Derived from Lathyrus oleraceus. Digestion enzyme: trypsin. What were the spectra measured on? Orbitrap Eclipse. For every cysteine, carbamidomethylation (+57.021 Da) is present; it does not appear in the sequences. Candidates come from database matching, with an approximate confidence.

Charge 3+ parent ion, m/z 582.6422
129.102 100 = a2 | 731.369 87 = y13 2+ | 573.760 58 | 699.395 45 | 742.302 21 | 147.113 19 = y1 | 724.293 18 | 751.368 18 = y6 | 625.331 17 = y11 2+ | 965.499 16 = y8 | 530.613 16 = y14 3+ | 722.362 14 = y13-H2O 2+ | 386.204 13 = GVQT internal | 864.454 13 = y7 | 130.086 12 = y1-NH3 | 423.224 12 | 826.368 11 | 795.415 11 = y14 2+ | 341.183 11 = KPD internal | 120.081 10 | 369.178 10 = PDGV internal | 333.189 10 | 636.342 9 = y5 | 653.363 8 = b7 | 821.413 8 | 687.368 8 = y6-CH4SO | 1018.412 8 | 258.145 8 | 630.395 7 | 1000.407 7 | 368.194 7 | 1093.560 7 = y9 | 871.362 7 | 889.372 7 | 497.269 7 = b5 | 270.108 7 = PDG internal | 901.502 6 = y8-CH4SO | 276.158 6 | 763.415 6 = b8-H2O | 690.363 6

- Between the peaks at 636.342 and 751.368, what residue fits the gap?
  The residue mass of aspartate (D) is 115.027, which matches the gap of 115.026.

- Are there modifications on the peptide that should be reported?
  Yes, the following: oxidation on M14.

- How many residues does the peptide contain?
  The peptide is 16 residues long.

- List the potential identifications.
  GVKPDGVQTLDKDM(+15.99)VK
Match confidence: confident, 99%